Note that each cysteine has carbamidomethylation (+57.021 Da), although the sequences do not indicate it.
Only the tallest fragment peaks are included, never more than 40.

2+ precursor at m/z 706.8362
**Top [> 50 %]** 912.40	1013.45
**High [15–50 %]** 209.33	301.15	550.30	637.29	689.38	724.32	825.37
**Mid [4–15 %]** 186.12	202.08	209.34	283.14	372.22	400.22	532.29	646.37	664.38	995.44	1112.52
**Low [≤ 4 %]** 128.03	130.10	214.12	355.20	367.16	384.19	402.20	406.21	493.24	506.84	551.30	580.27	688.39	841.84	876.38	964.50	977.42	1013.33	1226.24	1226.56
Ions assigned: 406.21 y4+ | 493.24 y5+ | 580.27 y6+ | 637.29 y7+ | 724.32 y8+ | 825.37 y9+ | 912.40 y10+ | 1013.45 y11+ | 1112.52 y12+ | 1226.56 y13+ | 301.15 b3+ | 400.22 b4+ | 995.44 y11-H2O+ | 283.14 b3-H2O+ | 372.22 a4+ | 186.12 internal NV-CO | 202.08 internal SN | 214.12 internal NV | 402.20 internal SNVT
Best hit: VSNVTSTSGSSGSSR (99%)
Mods: none | Elemental formula: C53H93N19O26 | Theoretical neutral mass: 1411.6539 Da | Mass error: +2.8 ppm | Explained intensity: 69% | Bonds covered: 10 of 14 | Protein's organism: Homo sapiens | Measured neutral mass: 1411.658 Da | Order not shown by the fragments: V1-S2, G12-R15

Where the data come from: Organism: Homo sapiens. Sample conditions: material: stimulated saliva; extract: LysC and trypsin digest; method: nano-LC C18 reversed phase, Q Exactive HF, top12 DDA HCD. Fragmentation type: HCD.